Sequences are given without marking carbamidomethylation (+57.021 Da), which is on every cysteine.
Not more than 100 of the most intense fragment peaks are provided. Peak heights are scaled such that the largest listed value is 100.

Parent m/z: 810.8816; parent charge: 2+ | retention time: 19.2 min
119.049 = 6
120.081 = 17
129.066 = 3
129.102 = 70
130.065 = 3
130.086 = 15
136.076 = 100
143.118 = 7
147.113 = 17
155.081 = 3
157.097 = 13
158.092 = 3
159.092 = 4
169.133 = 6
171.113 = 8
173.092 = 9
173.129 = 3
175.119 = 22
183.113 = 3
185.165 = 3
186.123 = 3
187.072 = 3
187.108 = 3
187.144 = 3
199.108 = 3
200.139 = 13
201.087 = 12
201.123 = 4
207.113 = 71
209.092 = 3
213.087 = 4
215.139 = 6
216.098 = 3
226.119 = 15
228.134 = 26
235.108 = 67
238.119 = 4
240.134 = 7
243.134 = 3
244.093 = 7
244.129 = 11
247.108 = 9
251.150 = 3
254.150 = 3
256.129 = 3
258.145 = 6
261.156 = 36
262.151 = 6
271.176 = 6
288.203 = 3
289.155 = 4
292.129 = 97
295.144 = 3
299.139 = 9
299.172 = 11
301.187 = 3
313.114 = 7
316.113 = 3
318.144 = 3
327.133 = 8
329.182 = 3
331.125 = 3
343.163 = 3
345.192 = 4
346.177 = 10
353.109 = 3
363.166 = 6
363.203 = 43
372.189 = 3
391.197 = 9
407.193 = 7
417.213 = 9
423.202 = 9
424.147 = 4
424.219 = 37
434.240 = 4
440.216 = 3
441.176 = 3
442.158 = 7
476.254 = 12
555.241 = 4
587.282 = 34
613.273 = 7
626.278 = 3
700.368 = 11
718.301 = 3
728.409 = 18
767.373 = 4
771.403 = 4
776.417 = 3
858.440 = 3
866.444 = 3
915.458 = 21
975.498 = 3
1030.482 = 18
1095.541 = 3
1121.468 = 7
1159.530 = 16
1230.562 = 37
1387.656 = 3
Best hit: YAGVAEDGSALYYNK
Estimated confidence: secure
Chemical formula: C73H105N17O25
Calculated monoisotopic mass: 1619.7468 Da
Mass error: +1.2 ppm
Matched intensity: 71%
Marked peaks:
129.07,internal AG
129.10,y1-H2O
130.09,y1-NH3
136.08,Y immonium
143.12,internal VA-CO
147.11,y1
157.10,internal GV
171.11,internal VA
173.09,internal AE-CO
201.09,internal AE
207.11,a2
216.10,internal GSA
228.13,internal AGV
235.11,b2
244.13,y2-NH3
261.16,y2
292.13,b3
299.14,internal YY-CO
299.17,internal AGVA
316.11,internal AED
327.13,internal YY
329.18,internal GSAL
331.13,internal DGSA
363.20,a4
391.20,b4
407.19,y3-NH3
424.22,y3
440.22,internal LYY
441.18,internal YYN
587.28,y4
700.37,y5
771.40,y6
858.44,y7
915.46,y8
1030.48,y9
1159.53,y10
1230.56,y11

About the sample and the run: Proteolysis: trypsin. Acquisition: HCD on Q Exactive.